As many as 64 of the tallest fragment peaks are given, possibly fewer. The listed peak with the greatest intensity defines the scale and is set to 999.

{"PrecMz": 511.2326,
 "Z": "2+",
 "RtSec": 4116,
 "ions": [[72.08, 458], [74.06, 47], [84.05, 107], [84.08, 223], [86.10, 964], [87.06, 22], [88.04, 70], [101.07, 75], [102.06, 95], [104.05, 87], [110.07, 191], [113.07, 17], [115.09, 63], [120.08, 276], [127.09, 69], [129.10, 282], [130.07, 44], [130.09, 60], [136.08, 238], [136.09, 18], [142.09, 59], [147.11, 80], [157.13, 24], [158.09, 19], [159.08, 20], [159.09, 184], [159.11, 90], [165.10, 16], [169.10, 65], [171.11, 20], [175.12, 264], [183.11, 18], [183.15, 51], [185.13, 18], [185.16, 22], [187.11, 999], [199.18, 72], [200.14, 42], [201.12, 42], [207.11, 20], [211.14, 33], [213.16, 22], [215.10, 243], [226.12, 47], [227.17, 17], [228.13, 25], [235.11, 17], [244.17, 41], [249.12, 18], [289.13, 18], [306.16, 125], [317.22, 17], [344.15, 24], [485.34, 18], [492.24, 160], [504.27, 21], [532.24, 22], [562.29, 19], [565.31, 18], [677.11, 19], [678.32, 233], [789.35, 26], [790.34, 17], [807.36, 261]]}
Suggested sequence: DVEWWMR
Confidence in the match: 99%
Next best: none
Chemical formula: C47H64N12O12S | Precursor error: +1.9 ppm | Matched intensity: 48% | Residues whose order the peaks leave open: D1-V2
What each peak is: 175.12 -> y1, 306.16 -> y2, 492.24 -> y3, 678.32 -> y4, 807.36 -> y5, 215.10 -> b2, 344.15 -> b3, 158.09 -> y1-NH3, 289.13 -> y2-NH3, 789.35 -> y5-H2O, 790.34 -> y5-NH3, 88.04 -> a1, 187.11 -> a2, 72.08 -> imm. V, 84.05 -> imm. E-H2O, 102.06 -> imm. E, 104.05 -> imm. M, 159.09 -> imm. W

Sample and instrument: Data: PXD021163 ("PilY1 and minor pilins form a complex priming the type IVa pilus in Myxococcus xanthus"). This one is from Myxococcus xanthus DK 1622. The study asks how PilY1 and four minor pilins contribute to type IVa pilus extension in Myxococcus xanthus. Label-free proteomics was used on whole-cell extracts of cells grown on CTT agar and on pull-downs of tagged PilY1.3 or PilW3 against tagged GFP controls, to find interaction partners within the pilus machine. Recorded for this sample: strain: DK1622 derivative. For digestion, trypsin was used. The data come from Q Exactive.